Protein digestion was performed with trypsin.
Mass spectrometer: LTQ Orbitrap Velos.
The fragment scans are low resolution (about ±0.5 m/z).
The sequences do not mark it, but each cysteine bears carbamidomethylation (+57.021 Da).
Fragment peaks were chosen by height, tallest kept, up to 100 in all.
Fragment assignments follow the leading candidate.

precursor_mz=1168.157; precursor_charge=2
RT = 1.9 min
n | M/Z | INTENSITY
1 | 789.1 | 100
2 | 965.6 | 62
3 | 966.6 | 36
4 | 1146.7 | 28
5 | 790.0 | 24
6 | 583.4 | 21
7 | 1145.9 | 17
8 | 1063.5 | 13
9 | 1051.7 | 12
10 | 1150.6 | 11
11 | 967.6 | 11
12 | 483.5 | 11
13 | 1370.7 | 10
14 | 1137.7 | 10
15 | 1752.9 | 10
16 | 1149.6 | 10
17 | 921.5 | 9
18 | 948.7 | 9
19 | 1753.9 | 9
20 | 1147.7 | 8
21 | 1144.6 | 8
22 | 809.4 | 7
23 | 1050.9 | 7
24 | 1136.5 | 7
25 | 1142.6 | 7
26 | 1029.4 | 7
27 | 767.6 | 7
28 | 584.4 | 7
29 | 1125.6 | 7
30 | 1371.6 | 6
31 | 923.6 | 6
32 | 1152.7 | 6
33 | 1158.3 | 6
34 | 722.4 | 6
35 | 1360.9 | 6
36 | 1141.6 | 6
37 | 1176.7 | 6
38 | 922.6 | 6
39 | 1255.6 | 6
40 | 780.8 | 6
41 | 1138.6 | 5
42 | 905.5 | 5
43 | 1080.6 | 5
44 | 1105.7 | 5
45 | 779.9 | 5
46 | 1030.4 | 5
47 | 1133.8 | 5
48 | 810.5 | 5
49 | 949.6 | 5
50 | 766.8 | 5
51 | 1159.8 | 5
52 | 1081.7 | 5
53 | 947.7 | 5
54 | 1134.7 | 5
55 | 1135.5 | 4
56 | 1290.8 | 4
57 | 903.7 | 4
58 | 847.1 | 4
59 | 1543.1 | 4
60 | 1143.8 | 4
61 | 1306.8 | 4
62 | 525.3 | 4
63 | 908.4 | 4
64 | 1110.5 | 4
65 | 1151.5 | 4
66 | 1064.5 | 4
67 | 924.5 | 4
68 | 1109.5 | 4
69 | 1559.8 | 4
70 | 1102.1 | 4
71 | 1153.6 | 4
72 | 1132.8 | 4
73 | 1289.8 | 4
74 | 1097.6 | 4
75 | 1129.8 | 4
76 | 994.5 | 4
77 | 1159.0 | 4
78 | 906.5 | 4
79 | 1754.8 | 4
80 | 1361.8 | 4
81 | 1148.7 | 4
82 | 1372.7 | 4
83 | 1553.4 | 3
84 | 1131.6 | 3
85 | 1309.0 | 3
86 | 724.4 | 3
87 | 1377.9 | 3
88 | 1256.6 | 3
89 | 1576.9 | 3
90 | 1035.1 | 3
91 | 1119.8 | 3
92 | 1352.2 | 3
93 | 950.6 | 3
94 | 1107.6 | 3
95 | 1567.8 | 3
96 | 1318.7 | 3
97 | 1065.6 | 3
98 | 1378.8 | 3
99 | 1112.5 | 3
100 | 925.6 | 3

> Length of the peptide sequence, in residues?
Its length is 21 residues.

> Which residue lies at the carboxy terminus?
Arginine (R).

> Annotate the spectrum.
583.4 (y5) | 965.6 (y8) | 1080.6 (y9) | 1306.8 (y11) | 1377.9 (y12) | 1576.9 (y14) | 789.1 (y14 2+) | 1029.4 (b10) | 1142.6 (b11) | 1255.6 (b12) | 1370.7 (b13) | 1752.9 (b16) | 948.7 (y8-NH3) | 1063.5 (y9-NH3) | 1176.7 (y10-NH3) | 1289.8 (y11-NH3) | 1360.9 (y12-NH3) | 1125.6 (b11-NH3) | 584.4 (y5 13C) | 949.6 (y8-NH3 13C) | 966.6 (y8 13C) | 1030.4 (b10 13C) | 1064.5 (y9-NH3 13C) | 1143.8 (b11 13C) | 1256.6 (b12 13C) | 1361.8 (y12-NH3 13C) | 1371.6 (b13 13C) | 1378.8 (y12 13C) | 1753.9 (b16 13C)

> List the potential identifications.
1. FSPAQLDAQALIDLLRPLTPR (confidence 0.99)

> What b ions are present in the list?
b10, b11, b12, b13 and b16.

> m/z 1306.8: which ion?
m/z 1306.8 is due to y11, that is, the last 11 residues (LIDLLRPLTPR), charge 1+.

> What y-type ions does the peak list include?
y5, y8, y9, y11, y12 and y14.